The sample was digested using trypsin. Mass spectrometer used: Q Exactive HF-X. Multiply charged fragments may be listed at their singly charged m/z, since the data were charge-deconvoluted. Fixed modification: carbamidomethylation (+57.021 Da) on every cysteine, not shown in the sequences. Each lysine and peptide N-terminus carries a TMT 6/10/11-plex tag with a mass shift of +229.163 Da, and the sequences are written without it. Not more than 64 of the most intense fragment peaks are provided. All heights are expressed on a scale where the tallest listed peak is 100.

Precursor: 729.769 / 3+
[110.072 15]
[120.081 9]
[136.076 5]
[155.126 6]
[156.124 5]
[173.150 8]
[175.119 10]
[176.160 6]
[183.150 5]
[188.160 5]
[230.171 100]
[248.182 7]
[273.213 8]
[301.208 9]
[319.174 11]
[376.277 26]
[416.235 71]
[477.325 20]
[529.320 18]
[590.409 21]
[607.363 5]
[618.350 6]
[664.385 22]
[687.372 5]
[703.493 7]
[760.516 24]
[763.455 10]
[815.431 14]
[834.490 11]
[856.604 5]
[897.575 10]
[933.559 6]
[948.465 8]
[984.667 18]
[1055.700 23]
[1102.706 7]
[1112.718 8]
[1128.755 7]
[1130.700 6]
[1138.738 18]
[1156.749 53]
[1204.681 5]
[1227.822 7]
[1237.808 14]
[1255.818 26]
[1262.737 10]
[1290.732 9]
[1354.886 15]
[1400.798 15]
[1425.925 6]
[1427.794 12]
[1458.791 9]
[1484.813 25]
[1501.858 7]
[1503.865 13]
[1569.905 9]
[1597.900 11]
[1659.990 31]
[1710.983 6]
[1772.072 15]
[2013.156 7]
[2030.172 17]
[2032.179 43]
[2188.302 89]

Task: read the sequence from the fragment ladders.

The precursor at m/z 729.769 with charge 3+ has a neutral mass of 2186.285 Da.

The y series goes from the C-terminus, and its starting value is water plus a proton (19.018):
y1 376.277: +357.259 = K(+229.16)
y2 477.325: +101.048 = T
y3 590.409: +113.084 = L/I
y4 703.493: +113.084 = L/I
y5 760.516: +57.023 = G
y6 897.575: +137.059 = H
y8 1204.681: +307.106 = a gap, perhaps C(+57.02) + F
y(n) 1772.072: +567.391 = a gap, not read here
Delta mass, final y ion to intact peptide (MH+): 415.22 = a gap, perhaps A + D, or E + G, after taking off the terminal +229.16

b series, reading in from the N-terminus, initial value a proton (1.007):
b1 301.208: +300.201 = A with the terminal +229.16
b2 416.235: +115.027 = D
b3 529.320: +113.085 = L/I
b(n) 1130.700: +601.380 = a gap, not read here
b(n) 1290.732: +160.032 = C(+57.02)
b(n) 1427.794: +137.062 = H
b(n) 1484.813: +57.019 = G
b(n) 1597.900: +113.087 = L/I
b(n) 1710.983: +113.083 = L/I
Interval from the last b ion to the full peptide (MH+ less H2O): 458.30 = a gap, perhaps K(+229.16) + T

Joining the ladders at b 529.320 and y 1204.681: 454.30 = a gap, perhaps K(+229.16) + P
Joining the ladders at b 1130.700 and y 1204.681: 147.08 = F

That gives ADL(454.30 Da)FCHGLLTK; these steps do not settle the rest. Read L as L or I.

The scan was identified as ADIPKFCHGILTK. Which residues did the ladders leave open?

The gap of 454.30 is PK[TMT6plex], calculated 454.311.
Peptide mass: 2186.285 Da (calculated).

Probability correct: 0.99
Fragment matches:
* 376.277 = y1
* 477.325 = y2
* 590.409 = y3
* 703.493 = y4
* 760.516 = y5
* 897.575 = y6
* 1204.681 = y8
* 1772.072 = y11
* 301.208 = b1
* 416.235 = b2
* 529.320 = b3
* 1130.700 = b6
* 1290.732 = b7
* 1427.794 = b8
* 1484.813 = b9
* 1597.900 = b10
* 1710.983 = b11
* 273.213 = a1
* 1102.706 = a6
* 1262.737 = a7
* 1569.905 = a10
* 110.072 = Imm-H
* 120.081 = Imm-F
* 230.171 = intact tag